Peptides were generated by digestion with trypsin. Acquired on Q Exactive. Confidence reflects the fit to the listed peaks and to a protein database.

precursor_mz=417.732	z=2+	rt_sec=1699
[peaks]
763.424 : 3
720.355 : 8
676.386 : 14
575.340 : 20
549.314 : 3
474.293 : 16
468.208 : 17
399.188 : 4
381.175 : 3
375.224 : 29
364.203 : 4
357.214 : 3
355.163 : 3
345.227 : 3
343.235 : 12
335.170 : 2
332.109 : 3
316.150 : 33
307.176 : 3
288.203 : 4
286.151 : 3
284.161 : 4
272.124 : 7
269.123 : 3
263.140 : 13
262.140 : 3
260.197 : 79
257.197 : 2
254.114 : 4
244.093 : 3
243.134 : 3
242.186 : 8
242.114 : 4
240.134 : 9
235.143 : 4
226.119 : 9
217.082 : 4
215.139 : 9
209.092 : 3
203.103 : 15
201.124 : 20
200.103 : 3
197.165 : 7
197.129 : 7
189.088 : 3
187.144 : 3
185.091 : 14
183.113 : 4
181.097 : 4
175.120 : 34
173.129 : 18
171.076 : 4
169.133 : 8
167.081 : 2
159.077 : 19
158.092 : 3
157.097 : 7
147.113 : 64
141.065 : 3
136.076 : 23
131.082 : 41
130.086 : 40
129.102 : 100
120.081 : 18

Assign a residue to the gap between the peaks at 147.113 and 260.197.
The observed gap, 113.084, agrees with the residue mass of leucine or isoleucine (L/I), 113.084.

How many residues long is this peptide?
Residues: 8.

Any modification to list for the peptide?
No, none to report.

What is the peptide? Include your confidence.
ASTTVDLK
ID confidence: very high, 99%

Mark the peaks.
y1-18 129.10 | y2 260.20 | y1 147.11 | a2 131.08 | y1-17 130.09 | int. TVD 316.15 | y3 375.22 | int. TV 201.12 | y5 575.34 | b2 159.08 | int. TV-28 173.13 | y4 474.29 | int. TT 203.10 | y6 676.39 | int. TT-18 185.09 | y2-18 242.19 | int. ST-18 171.08 | int. TV-18 183.11 | b3-18 242.11 | y3-18 357.21 | int. ST 189.09 | b2-18 141.07 | y7 763.42

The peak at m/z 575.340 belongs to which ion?
Ion y5 is the peak at m/z 575.340: the last 5 residues (TVDLK), charge 1+.

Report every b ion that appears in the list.
b2.

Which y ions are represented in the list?
y1, y2, y3, y4, y5, y6 and y7.

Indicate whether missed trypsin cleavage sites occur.
It has none.